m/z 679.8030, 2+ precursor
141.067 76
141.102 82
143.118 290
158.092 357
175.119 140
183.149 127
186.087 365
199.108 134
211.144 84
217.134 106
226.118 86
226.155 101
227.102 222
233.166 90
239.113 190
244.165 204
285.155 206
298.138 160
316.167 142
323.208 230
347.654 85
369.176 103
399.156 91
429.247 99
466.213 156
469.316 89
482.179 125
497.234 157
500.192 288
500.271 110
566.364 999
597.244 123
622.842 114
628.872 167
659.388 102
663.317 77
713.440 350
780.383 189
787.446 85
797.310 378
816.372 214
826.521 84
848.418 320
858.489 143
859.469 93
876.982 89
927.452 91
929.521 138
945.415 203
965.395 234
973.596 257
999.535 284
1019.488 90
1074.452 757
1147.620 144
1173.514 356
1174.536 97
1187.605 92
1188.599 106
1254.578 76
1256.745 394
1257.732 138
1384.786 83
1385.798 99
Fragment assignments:
175.119,y(1)
816.372,y(6)
945.415,y(7)
1074.452,y(8)
1173.514,y(9)
186.087,b(2)
285.155,b(3)
158.092,a(2)
Interpretation: NAVEECVYEFR
Confidence: firm, 99%
Monoisotopic mass: 1357.5973 Da; Mass error: -4.3 ppm; Share of listed intensity explained: 22%; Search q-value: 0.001; Precursor neutral mass: 1357.591 Da; Stretches of unproven order: N1-A2, C6-F10

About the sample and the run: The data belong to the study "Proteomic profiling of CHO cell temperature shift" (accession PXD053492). The sample originates from Cricetulus griseus. Digested with trypsin. The peptide ions were fragmented by HCD; the mass spectrometer was Orbitrap Eclipse.